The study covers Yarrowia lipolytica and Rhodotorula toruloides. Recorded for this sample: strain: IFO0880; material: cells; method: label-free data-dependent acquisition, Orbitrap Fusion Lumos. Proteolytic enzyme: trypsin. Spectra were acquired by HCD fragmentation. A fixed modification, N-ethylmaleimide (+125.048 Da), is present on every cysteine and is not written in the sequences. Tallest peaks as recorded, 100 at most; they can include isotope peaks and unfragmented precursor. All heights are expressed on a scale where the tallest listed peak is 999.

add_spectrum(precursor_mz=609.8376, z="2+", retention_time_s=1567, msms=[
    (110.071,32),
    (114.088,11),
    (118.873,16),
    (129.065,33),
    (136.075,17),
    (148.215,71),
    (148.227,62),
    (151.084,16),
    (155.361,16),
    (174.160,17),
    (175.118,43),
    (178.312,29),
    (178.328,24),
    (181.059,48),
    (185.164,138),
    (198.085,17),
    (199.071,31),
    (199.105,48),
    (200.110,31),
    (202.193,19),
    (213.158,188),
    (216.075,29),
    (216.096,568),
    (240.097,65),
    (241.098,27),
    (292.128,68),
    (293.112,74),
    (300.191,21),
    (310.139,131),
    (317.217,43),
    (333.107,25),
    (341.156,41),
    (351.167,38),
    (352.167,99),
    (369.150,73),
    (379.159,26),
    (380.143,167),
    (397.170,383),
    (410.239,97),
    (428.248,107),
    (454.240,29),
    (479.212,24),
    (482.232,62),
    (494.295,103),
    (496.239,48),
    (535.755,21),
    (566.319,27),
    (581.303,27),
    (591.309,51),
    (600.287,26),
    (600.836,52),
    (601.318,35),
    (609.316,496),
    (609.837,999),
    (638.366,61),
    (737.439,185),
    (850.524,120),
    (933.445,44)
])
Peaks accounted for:
mz,ion
110.071,immonium H
175.118,y1
341.156,a4
369.150,b4
454.240,a5
482.232,b5
494.295,y8++
566.319,y10++
581.303,b6
600.836,prec-H2O++
601.318,prec-NH3++
609.837,prec++
638.366,y5
737.439,y6
850.524,y7
Best hit: SGSHIVNHLVR - firm, 99%
Modified residues: none
Molecular formula: C52H87N19O15
Calculated monoisotopic mass: 1217.6629 Da
Bond coverage: 6 of 10
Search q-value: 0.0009
Observed mass: 1217.661 Da
Specificity: one end was not made by the enzyme
Order taken from the database: G2-S3, N7-V10